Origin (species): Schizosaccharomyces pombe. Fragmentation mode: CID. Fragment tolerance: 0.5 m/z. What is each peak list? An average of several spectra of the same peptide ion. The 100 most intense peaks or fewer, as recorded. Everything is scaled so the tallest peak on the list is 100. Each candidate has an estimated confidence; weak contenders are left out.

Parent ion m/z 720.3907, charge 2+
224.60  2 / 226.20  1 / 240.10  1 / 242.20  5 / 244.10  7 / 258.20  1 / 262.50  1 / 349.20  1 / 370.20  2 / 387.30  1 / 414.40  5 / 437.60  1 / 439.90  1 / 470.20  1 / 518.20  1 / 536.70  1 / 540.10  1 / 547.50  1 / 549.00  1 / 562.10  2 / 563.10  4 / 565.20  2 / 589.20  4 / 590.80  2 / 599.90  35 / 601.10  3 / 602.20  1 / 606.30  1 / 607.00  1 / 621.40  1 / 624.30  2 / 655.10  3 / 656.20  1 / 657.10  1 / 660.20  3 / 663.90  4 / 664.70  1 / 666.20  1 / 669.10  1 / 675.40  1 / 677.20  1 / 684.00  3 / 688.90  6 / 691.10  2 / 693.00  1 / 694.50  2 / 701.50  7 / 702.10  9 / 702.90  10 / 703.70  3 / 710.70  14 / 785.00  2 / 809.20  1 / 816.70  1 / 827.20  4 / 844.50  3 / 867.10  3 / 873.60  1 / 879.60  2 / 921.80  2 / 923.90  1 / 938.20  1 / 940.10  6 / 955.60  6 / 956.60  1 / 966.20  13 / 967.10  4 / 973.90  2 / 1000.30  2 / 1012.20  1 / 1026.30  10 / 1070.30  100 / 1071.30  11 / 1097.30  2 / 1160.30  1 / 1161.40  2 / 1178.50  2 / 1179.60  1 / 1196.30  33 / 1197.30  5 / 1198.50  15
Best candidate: IQKPEDSLDAVPK 0.99
Theoretical neutral mass: 1438.7668 Da
Bond coverage: 6 of 12
Protein: Probable phosphatase SPAC513.02 (SPAC513.02, Q9UT63)
Assignments:
* 1070.30 = y10
* 599.90 = y11(2+)
* 1196.30 = b11
* 1198.50 = y11
* 1071.30 = y10 M+1
* 1026.30 = b9
* 244.10 = y2
* 1197.30 = b11 M+1
* 242.20 = b2
* 827.20 = y8-NH3
* 663.90 = y12(2+)
* 844.50 = y8
* 624.30 = y6-H2O